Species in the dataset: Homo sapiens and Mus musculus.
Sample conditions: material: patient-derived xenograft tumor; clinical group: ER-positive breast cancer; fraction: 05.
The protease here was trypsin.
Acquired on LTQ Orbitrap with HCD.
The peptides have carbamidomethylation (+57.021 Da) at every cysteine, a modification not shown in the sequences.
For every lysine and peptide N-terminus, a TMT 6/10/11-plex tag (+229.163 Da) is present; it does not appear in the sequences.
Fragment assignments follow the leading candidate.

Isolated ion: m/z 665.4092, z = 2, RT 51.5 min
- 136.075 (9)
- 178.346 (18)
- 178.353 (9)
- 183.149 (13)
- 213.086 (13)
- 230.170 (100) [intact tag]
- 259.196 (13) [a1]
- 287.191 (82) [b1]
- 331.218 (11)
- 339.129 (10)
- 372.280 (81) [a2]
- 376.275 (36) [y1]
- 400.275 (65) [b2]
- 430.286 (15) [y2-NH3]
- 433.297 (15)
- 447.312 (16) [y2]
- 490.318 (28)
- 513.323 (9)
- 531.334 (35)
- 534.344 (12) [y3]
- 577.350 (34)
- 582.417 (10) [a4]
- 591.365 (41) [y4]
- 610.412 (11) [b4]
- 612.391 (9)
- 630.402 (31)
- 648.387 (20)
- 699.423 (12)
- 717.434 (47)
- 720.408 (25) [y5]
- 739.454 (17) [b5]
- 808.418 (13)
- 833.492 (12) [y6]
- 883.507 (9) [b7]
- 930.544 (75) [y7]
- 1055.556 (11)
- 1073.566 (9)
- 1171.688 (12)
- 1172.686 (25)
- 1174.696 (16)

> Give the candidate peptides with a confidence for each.
1) GLPLEGSAK [very high]

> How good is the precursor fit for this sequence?
The theoretical value, m/z 665.4107, yields a relative error of -2.3 ppm.